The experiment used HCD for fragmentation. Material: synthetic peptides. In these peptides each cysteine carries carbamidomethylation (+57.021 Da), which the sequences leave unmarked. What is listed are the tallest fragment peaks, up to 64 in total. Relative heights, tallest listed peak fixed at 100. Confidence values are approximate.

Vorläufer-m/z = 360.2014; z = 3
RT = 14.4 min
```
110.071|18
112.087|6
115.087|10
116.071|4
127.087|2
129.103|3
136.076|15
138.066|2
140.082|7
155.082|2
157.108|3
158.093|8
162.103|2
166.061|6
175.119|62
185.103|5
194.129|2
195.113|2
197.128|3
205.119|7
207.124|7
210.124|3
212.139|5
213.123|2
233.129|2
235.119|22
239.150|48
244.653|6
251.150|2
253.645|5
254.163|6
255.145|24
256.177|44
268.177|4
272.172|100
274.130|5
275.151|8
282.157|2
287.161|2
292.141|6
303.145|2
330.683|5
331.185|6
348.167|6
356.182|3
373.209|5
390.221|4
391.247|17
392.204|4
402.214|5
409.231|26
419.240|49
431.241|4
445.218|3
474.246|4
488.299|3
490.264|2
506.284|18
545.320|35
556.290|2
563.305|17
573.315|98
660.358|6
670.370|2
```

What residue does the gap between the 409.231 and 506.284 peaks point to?
The gap comes to 97.053. The residue that fits is proline (P), residue mass 97.053.

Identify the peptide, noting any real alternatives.
* VRYPGPHPR (confidence 0.99)

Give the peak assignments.
110.071 is immonium H, 112.087 is immonium R-NH3, 127.087 is internal PG-CO, 136.076 is immonium Y, 155.082 is internal PG, 157.108 is y1-H2O, 158.093 is y1-NH3, 175.119 is y1, 205.119 is y3^2, 207.124 is internal PH-CO, 210.124 is b3^2, 235.119 is internal PH, 239.150 is b2-NH3, 253.645 is y4^2, 254.163 is y2-H2O, 255.145 is y2-NH3, 256.177 is b2, 272.172 is y2, 282.157 is y5^2, 287.161 is b5^2, 292.141 is internal GPH, 330.683 is y6^2, 391.247 is a3, 392.204 is y3-NH3, 402.214 is b3-NH3, 409.231 is y3, 419.240 is b3, 474.246 is internal RYPG, 490.264 is y8^2, 506.284 is y4, 545.320 is a5, 556.290 is b5-NH3, 563.305 is y5, 573.315 is b5, 660.358 is y6, 670.370 is b6

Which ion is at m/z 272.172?
At m/z 272.172 the ion is y2, which denotes the last 2 residues (PR), charge 1+.